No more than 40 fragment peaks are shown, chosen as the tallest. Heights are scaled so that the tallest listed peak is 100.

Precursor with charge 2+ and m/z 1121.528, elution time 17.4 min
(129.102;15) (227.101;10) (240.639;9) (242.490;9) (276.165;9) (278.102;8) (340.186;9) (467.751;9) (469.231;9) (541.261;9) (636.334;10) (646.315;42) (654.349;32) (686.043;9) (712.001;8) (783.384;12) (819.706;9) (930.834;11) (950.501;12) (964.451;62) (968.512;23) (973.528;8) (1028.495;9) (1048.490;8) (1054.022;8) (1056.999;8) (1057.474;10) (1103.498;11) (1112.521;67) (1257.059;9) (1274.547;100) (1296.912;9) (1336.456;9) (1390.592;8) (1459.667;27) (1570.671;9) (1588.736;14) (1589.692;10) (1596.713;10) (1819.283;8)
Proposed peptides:
* EGKPEIEGKPESEGEPGSETR | 90%
Mods: none
Elemental formula: C92H148N26O39
Matched intensity: 74%
Backbone bonds with an ion: 9 of 20
Explained peaks: 227.101 (internal-PE), 276.165 (y2), 340.186 (internal-PEI), 469.231 (internal-PEIE), 541.261 (b5), 636.334 (b6-H2O), 646.315 (y6), 654.349 (b6), 783.384 (b7), 950.501 (b9-H2O), 964.451 (y18++), 968.512 (b9), 1028.495 (y19++), 1048.490 (y20-NH3++), 1056.999 (y20++), 1112.521 (p-H2O++), 1274.547 (y12), 1459.667 (y14), 1570.671 (y15-H2O), 1588.736 (y15), 1596.713 (b15)

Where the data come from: Recorded for this sample: run type: standard. Precursor fragmentation: HCD. The peptides are synthetic standards.